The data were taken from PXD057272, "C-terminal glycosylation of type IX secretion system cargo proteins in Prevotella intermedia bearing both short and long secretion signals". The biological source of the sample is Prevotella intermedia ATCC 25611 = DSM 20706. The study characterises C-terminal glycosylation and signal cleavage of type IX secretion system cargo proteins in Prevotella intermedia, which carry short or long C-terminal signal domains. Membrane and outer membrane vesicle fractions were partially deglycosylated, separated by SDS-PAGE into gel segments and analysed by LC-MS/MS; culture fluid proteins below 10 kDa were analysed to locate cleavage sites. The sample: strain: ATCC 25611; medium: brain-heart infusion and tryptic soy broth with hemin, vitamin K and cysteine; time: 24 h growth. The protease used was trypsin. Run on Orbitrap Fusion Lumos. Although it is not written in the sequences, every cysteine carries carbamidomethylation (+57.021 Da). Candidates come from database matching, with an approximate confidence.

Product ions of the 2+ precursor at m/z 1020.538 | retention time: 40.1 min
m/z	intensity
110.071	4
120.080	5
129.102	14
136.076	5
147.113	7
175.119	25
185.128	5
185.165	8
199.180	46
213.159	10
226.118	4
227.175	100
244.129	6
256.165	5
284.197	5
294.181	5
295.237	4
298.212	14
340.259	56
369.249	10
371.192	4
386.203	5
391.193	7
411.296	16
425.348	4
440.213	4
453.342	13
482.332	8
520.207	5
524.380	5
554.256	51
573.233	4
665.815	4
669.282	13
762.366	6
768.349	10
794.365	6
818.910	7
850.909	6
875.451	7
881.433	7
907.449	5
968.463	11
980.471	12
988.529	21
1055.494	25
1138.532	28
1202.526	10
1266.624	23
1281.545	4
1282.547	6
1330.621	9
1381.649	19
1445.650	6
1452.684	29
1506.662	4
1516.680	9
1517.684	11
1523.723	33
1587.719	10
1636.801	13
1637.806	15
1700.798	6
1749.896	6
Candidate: IIIIAADKM(+15.99)SSIVDYTDR
Reliability: near certain
Modified residues: oxidation on M9; Elemental formula: C89H150N22O30S; Monoisotopic mass: 2039.0609 Da; Intensity explained: 89%; Backbone bonds with an ion: 15 of 17; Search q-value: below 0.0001; Source protein: Beta-ketoacyl-[acyl-carrier-protein] synthase III (fabH, A0A2A6EH02); Observed mass: 2039.061 Da; Residues whose order the peaks leave open: T16-D17
Explained peaks: [(136.08, "immonium Y"), (175.12, "y1"), (185.13, "internal IA"), (185.17, "internal IV-CO"), (199.18, "a2"), (213.16, "internal IV"), (227.18, "b2"), (244.13, "internal DK"), (256.17, "internal IAA"), (298.21, "internal IIA"), (340.26, "b3"), (369.25, "internal IIAA"), (371.19, "internal IAAD"), (386.20, "internal AADK"), (391.19, "y3"), (411.30, "internal IIIA"), (425.35, "a4"), (453.34, "b4"), (524.38, "b5"), (554.26, "y4"), (665.82, "y11²⁺"), (669.28, "y5"), (762.37, "y14-CH4SO²⁺"), (768.35, "y6"), (794.37, "y14²⁺"), (818.91, "y15-CH4SO²⁺"), (850.91, "y15²⁺"), (875.45, "y16-CH4SO²⁺"), (881.43, "y7"), (907.45, "y16²⁺"), (968.46, "y8"), (988.53, "parent-CH4SO²⁺"), (1055.49, "y9"), (1138.53, "y10-CH4SO"), (1202.53, "y10"), (1266.62, "y11-CH4SO"), (1330.62, "y11"), (1381.65, "y12-CH4SO"), (1445.65, "y12"), (1452.68, "y13-CH4SO"), (1516.68, "y13"), (1517.68, "y13 isotope"), (1523.72, "y14-CH4SO"), (1587.72, "y14"), (1636.80, "y15-CH4SO"), (1637.81, "y15-CH4SO isotope"), (1700.80, "y15"), (1749.90, "y16-CH4SO")]